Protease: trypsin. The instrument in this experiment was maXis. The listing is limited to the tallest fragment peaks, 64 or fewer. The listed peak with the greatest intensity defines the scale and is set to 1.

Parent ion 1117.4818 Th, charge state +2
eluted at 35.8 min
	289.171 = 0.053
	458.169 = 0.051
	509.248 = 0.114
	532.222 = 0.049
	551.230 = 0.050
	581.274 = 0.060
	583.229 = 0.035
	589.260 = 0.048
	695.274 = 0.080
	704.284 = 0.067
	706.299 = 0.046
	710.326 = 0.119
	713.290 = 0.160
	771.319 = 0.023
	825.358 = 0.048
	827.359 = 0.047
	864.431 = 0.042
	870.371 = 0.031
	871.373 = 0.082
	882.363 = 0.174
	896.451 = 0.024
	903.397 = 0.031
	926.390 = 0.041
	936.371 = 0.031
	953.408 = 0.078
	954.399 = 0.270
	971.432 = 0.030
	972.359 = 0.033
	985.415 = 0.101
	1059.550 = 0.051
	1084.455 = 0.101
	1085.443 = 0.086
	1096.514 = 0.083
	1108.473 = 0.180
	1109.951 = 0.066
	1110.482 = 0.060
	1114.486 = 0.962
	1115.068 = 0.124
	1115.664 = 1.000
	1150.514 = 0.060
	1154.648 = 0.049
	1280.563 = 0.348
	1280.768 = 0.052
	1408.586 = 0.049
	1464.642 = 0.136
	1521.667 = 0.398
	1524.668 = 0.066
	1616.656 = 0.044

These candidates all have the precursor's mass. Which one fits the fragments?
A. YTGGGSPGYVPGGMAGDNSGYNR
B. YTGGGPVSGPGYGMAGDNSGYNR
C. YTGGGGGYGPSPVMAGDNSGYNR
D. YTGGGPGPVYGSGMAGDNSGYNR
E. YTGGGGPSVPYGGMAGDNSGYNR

YTGGGGGYGPSPVMAGDNSGYNR, listed as C. b and y ion matches: 9 for A, 9 for B, 15 for C, 9 for D and 10 for E.

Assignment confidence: very high
Identified fragments: 509.248 [y(4)], 710.326 [y(6)], 825.358 [y(7)], 882.363 [y(8)], 953.408 [y(9)], 1084.455 [y(10)], 1280.563 [y(12)], 1464.642 [y(14)], 1521.667 [y(15)], 871.373 [y(17)++], 985.415 [y(21)++], 713.290 [b(8)], 954.399 [b(11)], 1150.514 [b(13)], 1524.668 [b(17)], 532.222 [b(7)-H2O], 695.274 [b(8)-H2O], 936.371 [b(11)-H2O], 1108.473 [p-H2O++]